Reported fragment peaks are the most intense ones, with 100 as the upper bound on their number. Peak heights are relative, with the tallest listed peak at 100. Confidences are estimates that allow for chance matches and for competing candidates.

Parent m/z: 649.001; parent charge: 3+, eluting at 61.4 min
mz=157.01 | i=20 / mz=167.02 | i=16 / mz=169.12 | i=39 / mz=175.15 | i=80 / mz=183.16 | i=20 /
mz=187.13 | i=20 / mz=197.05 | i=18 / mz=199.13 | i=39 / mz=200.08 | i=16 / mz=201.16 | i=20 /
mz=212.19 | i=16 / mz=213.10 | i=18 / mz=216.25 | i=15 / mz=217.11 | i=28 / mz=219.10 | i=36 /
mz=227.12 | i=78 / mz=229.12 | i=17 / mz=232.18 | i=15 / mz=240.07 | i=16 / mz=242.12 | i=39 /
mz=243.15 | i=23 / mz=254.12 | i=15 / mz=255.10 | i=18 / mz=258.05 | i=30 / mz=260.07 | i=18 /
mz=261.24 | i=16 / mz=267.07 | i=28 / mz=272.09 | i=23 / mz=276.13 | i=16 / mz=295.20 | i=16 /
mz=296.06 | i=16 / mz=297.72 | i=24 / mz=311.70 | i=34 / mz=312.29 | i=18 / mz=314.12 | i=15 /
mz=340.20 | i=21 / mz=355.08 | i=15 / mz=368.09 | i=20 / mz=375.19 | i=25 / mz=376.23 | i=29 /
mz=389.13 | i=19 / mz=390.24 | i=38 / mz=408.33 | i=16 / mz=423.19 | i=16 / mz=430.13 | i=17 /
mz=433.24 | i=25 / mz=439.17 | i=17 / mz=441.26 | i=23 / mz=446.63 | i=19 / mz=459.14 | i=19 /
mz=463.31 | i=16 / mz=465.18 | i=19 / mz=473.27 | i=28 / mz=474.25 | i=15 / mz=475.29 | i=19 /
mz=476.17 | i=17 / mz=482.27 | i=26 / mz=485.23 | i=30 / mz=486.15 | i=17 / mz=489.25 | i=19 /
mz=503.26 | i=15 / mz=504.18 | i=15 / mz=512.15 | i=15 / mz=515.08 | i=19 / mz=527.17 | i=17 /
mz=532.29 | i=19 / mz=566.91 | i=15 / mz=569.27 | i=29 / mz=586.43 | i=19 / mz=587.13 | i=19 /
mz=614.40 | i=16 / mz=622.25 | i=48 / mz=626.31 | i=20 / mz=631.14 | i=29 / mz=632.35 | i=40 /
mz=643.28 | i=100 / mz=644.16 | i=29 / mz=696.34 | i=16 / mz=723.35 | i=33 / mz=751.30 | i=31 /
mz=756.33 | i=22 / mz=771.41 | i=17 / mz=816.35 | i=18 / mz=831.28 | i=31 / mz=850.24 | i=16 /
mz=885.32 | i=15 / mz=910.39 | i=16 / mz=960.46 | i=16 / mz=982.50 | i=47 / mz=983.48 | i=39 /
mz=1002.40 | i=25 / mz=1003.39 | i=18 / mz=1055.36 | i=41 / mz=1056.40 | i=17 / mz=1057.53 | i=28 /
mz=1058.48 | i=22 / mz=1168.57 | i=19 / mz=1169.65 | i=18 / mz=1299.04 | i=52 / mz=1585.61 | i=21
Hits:
  NRITHEPDPEIPLGSNR - high, 99%
Mods: none | Formula: C82H133N27O28 | Cleavages seen: 8 of 16 | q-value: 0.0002 | Protein: Inner membrane protein YagU (yagU, P0AAA2) | Residues: 188-204 | Organism: Escherichia coli | Measured neutral mass: 1943.981 Da | Stretches of unproven order: N1-T4, P7-D8, P9-E10, P12-L13, G14-N16
Fragment annotation: y1-H2O at 157.01 | y1 at 175.15 | y4++ at 217.11 | b2-NH3 at 254.12 | y2-NH3 at 272.09 | b5++ at 311.70 | y3 or b6++ at 376.23 | y4 at 433.24 | b8-H2O++ at 473.27 | b8++ at 482.27 | b4 at 485.23 | b10-H2O++ at 586.43 | b5 at 622.25 | y6-NH3 at 626.31 | y6 at 643.28 | y6 isotope at 644.16 | a6 at 723.35 | b6 at 751.30 | y7 at 756.33 | y9 at 982.50

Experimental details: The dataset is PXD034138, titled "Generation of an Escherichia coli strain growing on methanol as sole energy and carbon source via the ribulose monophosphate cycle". In terms of species, the sample is from Escherichia coli. Experimental condition: material: cells. Peptides were produced with trypsin as the protease. Run on Orbitrap Fusion Lumos. Fragment m/z values are accurate only to about 0.5.